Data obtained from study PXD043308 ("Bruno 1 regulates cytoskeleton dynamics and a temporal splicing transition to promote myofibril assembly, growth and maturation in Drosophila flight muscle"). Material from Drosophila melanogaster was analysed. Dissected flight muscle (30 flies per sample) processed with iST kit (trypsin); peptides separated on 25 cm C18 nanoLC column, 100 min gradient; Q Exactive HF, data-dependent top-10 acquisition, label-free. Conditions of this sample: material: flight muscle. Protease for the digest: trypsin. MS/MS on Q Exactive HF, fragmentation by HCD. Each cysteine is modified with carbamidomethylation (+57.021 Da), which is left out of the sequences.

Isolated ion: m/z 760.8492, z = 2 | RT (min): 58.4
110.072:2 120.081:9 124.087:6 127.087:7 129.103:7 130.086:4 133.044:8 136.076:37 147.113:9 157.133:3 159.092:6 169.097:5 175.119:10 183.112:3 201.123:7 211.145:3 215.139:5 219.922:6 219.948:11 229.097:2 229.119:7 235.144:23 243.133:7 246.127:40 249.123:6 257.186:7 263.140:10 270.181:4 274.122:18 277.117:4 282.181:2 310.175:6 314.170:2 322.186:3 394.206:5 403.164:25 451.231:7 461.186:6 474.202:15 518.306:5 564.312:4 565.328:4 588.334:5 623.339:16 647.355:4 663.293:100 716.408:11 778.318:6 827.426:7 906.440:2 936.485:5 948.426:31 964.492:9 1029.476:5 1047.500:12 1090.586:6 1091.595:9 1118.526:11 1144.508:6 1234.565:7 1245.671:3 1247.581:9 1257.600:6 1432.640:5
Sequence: CLEAVGLDPD[Dehydrated]MYR
Confidence: 80%
Alternatives: -
Fragment assignments: a1 (133.044) | Y immonium (136.076) | y1 (175.119) | internal LD-CO (201.123) | internal LE-CO (215.139) | internal LD (229.119) | internal LE (243.133) | a2 (246.127) | internal VGL (270.181) | b2 (274.122) | internal LEA (314.170) | b3 (403.164) | b4 (474.202) | y5 (663.293) | y6 (778.318) | y8 (948.426) | y9-H2O (1029.476) | y9 (1047.500) | y10 (1118.526) | y11 (1247.581)